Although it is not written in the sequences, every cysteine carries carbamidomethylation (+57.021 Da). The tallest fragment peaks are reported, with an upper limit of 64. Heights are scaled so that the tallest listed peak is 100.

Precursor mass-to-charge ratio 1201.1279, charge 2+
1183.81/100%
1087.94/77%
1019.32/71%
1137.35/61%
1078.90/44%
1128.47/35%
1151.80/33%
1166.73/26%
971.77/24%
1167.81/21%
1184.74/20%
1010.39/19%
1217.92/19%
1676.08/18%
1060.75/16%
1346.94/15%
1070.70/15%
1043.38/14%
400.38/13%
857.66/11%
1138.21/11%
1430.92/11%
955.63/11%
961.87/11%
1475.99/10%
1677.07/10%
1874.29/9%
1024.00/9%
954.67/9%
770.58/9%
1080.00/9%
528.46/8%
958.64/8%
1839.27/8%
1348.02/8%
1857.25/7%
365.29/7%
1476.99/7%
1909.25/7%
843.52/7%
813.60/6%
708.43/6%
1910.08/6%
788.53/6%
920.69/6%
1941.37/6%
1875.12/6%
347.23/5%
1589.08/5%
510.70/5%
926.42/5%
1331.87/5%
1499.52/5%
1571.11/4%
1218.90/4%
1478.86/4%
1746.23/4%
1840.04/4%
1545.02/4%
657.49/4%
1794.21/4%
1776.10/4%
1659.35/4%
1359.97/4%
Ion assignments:
1087.94	y18++
1019.32	y17++
1078.90	y18-H2O++
1128.47	b19++
1166.73	b10-H2O
971.77	y8
1167.81	b10-H2O iso1
1184.74	b10
1010.39	y17-H2O++
1217.92	y10
1676.08	y14
1346.94	y11
1070.70	y9
400.38	y3
857.66	y7
1430.92	b12
961.87	y16-H2O++
1475.99	y12
1677.07	y14 iso1
954.67	y8-NH3
770.58	y6
528.46	y4
1839.27	y15
1348.02	y11 iso1
365.29	b3
1476.99	y12 iso1
813.60	b7
708.43	b6-H2O
347.23	b3-H2O
1589.08	y13
1331.87	b11
1571.11	y13-H2O
1218.90	y10 iso1
1545.02	b13
657.49	y5
Top hit: NIHPTYSLEEFVNSLEKPRK
Confidence: high, 99%
Mods: none
Explained intensity: 60%
Bond coverage: 16 of 19
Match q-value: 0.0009
Protein match: 6-phosphogluconate dehydrogenase, decarboxylating (gnd, Q931R3)
Position in protein: 49-68

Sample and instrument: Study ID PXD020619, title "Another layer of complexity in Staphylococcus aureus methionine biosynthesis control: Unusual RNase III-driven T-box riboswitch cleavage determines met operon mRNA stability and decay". The sample originates from Staphylococcus aureus subsp. aureus str. Newman. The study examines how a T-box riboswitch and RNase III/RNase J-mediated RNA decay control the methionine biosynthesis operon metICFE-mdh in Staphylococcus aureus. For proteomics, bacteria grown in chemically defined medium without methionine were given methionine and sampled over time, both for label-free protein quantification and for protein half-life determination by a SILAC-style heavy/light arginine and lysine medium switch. The sample: strain: Newman; material: cells; medium: chemically defined medium without methionine; treatment: methionine addition after methionine deprivation; dose: 10 mM methionine. Protein cleavage by trypsin. Fragments were measured at unit resolution, so match them within 0.5 m/z.